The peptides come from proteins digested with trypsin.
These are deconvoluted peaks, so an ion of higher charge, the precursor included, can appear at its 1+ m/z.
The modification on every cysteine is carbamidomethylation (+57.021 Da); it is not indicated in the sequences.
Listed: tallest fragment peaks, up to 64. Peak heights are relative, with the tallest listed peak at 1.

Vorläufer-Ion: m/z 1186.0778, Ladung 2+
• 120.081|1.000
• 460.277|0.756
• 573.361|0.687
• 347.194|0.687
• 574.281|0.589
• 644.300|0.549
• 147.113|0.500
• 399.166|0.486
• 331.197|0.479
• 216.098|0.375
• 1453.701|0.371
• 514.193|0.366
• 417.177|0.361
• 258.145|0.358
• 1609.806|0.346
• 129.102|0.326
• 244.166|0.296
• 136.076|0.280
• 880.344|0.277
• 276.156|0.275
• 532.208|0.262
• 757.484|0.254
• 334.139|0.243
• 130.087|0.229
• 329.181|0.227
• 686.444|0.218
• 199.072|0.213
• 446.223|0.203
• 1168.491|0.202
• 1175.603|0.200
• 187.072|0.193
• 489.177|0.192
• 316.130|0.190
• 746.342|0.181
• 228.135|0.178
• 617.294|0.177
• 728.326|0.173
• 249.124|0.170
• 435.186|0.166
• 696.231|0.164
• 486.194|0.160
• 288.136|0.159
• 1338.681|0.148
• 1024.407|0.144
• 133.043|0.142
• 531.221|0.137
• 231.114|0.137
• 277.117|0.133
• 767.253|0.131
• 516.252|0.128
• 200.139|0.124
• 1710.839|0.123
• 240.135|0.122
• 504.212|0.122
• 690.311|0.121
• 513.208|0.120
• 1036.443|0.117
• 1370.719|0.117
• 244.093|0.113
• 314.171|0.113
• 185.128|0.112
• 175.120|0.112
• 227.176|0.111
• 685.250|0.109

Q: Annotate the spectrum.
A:
mz,ion
147.113,y1+ +K
276.156,y2+ +E
347.194,y3+ +A
460.277,y4+ +L
573.361,y5+ +I
686.444,y6+ +I
757.484,y7+ +A
187.072,b2+ +EG
334.139,b3+ +F
435.186,b4+ +T
129.102,y1-H2O+
130.087,y1-NH3+
258.145,y2-H2O+
329.181,y3-H2O+
316.130,b3-H2O+
417.177,b4-H2O+
531.221,b5-H2O+
532.208,b5-NH3+
644.300,b6-H2O+
746.342,b7-NH3+
185.128,internal AI
200.139,internal NL-CO
216.098,internal TN
227.176,internal II
228.135,internal NL
231.114,internal FT-H2O
249.124,internal FT
314.171,internal EAI
489.177,internal CQEA
120.081,immonium F
133.043,immonium C(cam)
136.076,immonium Y

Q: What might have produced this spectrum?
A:
* EGFTNLTGVDYCQEAIILAEK, 0.99

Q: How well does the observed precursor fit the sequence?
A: From the calculated m/z, 1186.0779, an error of -0.1 ppm follows.

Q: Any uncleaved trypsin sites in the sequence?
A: Zero.